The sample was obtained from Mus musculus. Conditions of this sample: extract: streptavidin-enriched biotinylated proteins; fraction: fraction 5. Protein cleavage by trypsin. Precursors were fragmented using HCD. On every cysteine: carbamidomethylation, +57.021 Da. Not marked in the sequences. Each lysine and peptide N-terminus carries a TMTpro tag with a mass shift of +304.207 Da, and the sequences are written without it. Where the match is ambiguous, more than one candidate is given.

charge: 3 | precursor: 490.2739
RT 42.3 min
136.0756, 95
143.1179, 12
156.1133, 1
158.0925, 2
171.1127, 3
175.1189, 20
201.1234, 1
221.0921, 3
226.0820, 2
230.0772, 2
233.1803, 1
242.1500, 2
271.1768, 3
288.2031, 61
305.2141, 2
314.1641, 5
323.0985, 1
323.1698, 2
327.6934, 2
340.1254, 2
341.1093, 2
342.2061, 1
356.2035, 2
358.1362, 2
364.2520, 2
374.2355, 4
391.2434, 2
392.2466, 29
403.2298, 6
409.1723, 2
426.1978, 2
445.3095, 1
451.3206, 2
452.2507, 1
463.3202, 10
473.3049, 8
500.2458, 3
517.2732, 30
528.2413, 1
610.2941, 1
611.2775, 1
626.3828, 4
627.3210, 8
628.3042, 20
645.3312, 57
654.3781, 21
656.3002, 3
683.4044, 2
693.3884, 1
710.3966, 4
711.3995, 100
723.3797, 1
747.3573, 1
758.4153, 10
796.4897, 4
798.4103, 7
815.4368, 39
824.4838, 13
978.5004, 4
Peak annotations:
136.08 Imm-Y
143.12 GL-CO internal
158.09 y1-NH3
171.11 GL internal
175.12 y1
221.09 YG internal
230.08 ND internal
242.15 LQ internal
271.18 y2-NH3
288.20 y2
305.21 intact tag
314.16 y5-H2O^2+
323.17 y5^2+
358.14 QND internal
364.25 a1
392.25 b1
403.23 y3
463.32 a2
473.30 b2-H2O
500.25 y4-NH3
517.27 y4
626.38 a3
627.32 y5-H2O
628.30 y5-NH3
645.33 y5
654.38 b3
683.40 a4
693.39 b4-H2O
711.40 b4
758.42 y6
796.49 a5
798.41 y7-NH3
815.44 y7
824.48 b5
978.50 y8
Likeliest peptide: SVYGLQNDIR (confidence 0.99)
Elemental formula: C58[13C]7H106N16[15N]2O20; Calculated monoisotopic mass: 1467.8006 Da; Mass error: -0.5 ppm; Intensity explained: 93%; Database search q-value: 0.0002; Observed mass: 1467.800 Da